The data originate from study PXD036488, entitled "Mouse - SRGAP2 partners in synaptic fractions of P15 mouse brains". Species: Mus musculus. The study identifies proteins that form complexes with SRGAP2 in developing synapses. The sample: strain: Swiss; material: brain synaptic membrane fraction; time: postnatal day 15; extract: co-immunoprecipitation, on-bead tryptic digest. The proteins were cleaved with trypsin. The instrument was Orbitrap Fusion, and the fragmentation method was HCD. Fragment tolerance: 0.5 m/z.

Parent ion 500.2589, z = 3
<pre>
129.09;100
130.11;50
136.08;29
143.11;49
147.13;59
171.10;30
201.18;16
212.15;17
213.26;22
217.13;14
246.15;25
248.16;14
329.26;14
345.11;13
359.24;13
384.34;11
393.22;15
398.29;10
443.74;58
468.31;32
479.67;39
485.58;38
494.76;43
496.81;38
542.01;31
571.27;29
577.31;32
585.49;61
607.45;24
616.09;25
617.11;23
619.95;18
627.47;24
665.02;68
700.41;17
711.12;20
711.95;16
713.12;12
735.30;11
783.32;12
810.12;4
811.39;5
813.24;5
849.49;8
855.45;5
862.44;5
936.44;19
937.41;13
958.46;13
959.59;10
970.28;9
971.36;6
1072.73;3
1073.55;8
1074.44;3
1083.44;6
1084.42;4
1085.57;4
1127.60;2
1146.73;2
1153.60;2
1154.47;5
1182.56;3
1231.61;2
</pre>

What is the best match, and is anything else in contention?
VAPSAHSFNNDLVK [confident, 99%]

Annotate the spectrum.
129.09 is y1-H2O | 665.02 is y12^2 | 147.13 is y1 | 443.74 is y12^3 | 143.11 is a2 | 171.10 is b2 | 246.15 is y2 | 607.45 is y11-H2O^2 | 627.47 is b12^2 | 936.44 is y8 | 700.41 is y13^2 | 359.24 is y3 | 937.41 is y8 isotope | 398.29 is a5 | 849.49 is y7 | 1073.55 is y9 | 1074.44 is y9 isotope | 1231.61 is y11 | 1127.60 is y10-NH3

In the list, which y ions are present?
y1, y2, y3, y7, y8, y9, y11, y12 and y13.